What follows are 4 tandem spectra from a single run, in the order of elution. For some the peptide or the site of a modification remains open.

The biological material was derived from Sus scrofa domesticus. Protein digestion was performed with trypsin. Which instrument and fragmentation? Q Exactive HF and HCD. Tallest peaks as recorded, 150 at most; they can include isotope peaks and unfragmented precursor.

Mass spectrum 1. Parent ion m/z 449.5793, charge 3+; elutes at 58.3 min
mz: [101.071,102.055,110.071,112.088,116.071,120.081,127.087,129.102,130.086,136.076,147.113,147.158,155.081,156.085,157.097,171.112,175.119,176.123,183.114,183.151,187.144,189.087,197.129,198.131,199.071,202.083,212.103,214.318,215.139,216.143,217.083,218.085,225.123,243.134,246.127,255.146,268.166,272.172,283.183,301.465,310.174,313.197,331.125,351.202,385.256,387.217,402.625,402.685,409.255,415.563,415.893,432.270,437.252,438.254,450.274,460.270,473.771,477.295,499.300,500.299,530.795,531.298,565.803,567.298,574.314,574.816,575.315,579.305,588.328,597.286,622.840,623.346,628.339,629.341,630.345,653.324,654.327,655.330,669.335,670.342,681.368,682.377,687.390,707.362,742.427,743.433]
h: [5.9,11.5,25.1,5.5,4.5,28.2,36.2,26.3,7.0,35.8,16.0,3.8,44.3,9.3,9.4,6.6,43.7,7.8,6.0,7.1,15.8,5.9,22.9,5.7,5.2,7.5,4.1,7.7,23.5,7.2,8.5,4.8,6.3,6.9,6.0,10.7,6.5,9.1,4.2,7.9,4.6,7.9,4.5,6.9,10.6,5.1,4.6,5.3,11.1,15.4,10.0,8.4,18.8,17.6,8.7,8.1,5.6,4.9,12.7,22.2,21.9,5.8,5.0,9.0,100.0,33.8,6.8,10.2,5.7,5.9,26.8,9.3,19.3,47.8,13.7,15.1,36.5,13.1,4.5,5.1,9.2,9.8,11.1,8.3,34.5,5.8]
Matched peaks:
102.055 imm. E
112.088 imm. R-NH3
136.076 imm. Y
171.112 a2+
175.119 y1+
176.123 y1+ isotope
331.125 internal SNE
385.256 y3+
409.255 y6++
415.563 y10+++
415.893 y10+++ isotope
530.795 y8++
531.298 y8++ isotope
565.803 y9-NH3++
574.314 y9++
574.816 y9++ isotope
575.315 y9++ 2nd isotope
622.840 y10++
623.346 y10++ isotope
687.390 y5-NH3+
Top candidate: TPSNELYRPLR as its M+1 isotope (99%)
Chemical formula: C59H96N18O18
Matched intensity: 32%
Bond coverage: 6 of 10
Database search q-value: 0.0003
Measured neutral mass: 1345.716 Da (M+1 peak)

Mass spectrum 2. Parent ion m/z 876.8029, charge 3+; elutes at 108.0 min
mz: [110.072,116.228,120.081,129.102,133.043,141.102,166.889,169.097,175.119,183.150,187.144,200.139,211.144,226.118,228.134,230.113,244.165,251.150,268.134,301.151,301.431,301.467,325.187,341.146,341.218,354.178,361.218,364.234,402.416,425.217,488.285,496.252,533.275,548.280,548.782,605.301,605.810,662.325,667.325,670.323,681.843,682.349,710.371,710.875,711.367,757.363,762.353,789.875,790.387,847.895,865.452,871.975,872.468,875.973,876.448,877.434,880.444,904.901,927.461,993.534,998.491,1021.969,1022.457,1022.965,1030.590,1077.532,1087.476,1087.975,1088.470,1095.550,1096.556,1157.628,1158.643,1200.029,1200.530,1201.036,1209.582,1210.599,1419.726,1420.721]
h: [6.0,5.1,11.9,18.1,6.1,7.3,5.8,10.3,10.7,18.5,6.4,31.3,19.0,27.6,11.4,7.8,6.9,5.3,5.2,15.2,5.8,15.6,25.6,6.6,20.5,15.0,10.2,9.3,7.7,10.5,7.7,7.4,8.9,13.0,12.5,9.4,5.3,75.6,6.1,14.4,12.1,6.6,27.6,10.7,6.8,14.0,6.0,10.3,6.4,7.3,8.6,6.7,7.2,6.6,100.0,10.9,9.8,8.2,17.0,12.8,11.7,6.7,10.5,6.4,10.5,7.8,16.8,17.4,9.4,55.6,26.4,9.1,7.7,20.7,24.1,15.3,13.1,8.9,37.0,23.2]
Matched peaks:
110.072 imm. H
175.119 y1+
187.144 a2+
226.118 internal PAG
230.113 y4-NH3++
325.187 internal PLN
354.178 internal PAGQ
361.218 y3+
496.252 internal PAGQAA
533.275 y5+
548.280 y11++
548.782 y11++ isotope
605.301 y12++
670.323 y6+
710.371 b8+
757.363 y7+
871.975 y17++
927.461 y9+
998.491 y10+
1077.532 y11-H2O+
1095.550 y11+
1096.556 y11+ isotope
1209.582 y12+
1419.726 y14+
1420.721 y14+ isotope
Top candidate: LTPAGQAASSPLLPLNPAGLSHGDVSR as its M+2 isotope (45%) / LTPAGQ(deam)AASSPLLPLNPAGLSHGDVSR as its M+1 isotope (45%)
A deamidated peptide is hard to tell from a heavier isotope of the unmodified one.
Measured neutral mass: 2627.387 Da (M+2 peak)

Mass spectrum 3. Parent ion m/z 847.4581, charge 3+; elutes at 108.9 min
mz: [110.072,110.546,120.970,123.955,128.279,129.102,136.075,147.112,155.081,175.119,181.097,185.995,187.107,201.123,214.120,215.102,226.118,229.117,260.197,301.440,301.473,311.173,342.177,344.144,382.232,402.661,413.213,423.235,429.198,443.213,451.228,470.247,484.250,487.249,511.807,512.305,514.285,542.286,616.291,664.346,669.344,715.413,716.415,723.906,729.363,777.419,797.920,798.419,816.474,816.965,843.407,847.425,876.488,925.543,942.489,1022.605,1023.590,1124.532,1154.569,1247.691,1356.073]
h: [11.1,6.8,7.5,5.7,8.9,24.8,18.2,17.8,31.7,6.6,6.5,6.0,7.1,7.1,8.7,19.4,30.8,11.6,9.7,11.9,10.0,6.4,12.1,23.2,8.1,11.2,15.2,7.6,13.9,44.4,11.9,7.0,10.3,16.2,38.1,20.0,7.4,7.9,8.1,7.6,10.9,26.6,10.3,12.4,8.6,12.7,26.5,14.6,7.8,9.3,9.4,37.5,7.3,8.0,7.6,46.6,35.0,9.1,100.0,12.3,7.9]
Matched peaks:
129.102 y1-H2O+
147.112 y1+
214.120 internal AAA
226.118 internal APG
342.177 b5+
413.213 b6+
451.228 internal PGAPGA
484.250 b7+
511.807 y10++
512.305 y10++ isotope
715.413 y7+
716.415 y7+ isotope
925.543 y9+
1022.605 y10+
Top candidate: GAAAAAAGQPGTAAPGAPGAPPLPGMAIVK as its M+2 isotope (90%)
Chemical formula: C112H184N32O33S
Matched intensity: 29%
Bond coverage: 7 of 29
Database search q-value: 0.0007
Measured neutral mass: 2539.352 Da (M+2 peak)

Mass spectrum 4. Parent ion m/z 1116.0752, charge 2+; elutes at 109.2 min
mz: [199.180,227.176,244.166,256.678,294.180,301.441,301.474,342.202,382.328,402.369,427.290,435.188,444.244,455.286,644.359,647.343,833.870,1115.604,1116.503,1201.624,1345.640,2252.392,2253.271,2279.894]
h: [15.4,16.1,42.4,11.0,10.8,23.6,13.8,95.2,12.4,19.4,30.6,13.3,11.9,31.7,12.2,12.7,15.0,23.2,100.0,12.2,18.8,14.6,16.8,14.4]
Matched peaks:
199.180 a2+
227.176 b2+
244.166 y2+
342.202 b3+
427.290 a4+
444.244 y4+
455.286 b4+
644.359 y6+
1201.624 y12+
1345.640 y14+
Top candidate: IIDIIDTTGSGDVNTATVAEPK as its M+1 isotope (90%)
Chemical formula: C95H160N24O37
Matched intensity: 49%
Bond coverage: 8 of 21
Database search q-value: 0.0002
Measured neutral mass: 2230.136 Da (M+1 peak)